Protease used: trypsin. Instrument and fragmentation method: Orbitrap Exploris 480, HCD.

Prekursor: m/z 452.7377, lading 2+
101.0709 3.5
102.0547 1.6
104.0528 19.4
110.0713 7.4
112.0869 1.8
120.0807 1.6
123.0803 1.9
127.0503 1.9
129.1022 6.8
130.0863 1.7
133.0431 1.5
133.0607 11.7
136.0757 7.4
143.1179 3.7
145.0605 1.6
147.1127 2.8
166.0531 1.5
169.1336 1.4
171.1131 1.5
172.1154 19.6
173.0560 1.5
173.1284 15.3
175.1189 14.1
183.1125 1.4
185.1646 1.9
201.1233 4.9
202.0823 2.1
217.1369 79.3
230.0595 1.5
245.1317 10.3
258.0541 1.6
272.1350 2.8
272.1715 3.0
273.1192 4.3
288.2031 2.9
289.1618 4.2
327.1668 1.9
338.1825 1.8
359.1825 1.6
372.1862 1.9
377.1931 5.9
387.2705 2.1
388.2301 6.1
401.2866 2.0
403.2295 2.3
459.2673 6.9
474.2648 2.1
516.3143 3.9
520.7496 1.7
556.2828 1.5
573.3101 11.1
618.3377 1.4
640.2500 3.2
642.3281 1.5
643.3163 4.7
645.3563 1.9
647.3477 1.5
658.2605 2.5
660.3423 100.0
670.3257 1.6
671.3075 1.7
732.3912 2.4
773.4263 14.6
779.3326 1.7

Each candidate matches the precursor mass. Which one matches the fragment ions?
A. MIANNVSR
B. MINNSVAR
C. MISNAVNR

C, sequence MISNAVNR. Matched b and y ions: 5 for A, 4 for B and 8 for C.

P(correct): 99%
Fragment ions: 175.1189 y1 | 289.1618 y2 | 388.2301 y3 | 459.2673 y4 | 573.3101 y5 | 660.3423 y6 | 773.4263 y7 | 245.1317 b2 | 272.1350 y2-NH3 | 556.2828 y5-NH3 | 642.3281 y6-H2O | 643.3163 y6-NH3 | 217.1369 a2 | 143.1179 internal-AV-CO | 171.1131 internal-AV | 173.1284 internal-IS-CO | 183.1125 internal-IS-H2O | 201.1233 internal-IS | 202.0823 internal-SN | 273.1192 internal-SNA | 372.1862 internal-SNAV | 104.0528 immonium M | 112.0869 immonium R-NH3